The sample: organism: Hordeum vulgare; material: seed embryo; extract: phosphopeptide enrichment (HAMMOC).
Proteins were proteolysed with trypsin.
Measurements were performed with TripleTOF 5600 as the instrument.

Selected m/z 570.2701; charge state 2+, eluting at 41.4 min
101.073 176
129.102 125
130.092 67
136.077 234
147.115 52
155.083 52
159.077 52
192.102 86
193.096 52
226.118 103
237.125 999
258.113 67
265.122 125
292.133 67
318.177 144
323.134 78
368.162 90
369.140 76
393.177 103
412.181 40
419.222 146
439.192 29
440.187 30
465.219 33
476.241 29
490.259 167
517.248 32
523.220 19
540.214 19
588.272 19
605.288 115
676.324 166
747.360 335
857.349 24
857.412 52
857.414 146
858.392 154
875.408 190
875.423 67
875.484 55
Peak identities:
| m/z | ion |
|---|---|
| 147.115 | y1 |
| 318.177 | y3 |
| 419.222 | y4 |
| 490.259 | y5 |
| 605.288 | y6 |
| 676.324 | y7 |
| 747.360 | y8 |
| 875.423 | y9 |
| 265.122 | b2 |
| 393.177 | b3 |
| 129.102 | y1-18 |
| 588.272 | y6-17 |
| 857.412 | y9-18 |
| 858.392 | y9-17 |
| 517.248 | b5-18 |
| 237.125 | a2 |
| 159.077 | int TG |
| 136.077 | immonium Y |
Putative peptide: TYQAADATGNK
Estimated confidence: 99%
Share of listed intensity explained: 67% | Bond coverage: 8 of 10 | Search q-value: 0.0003 | Order not fixed by the main ion series: T1-Y2, G9-N10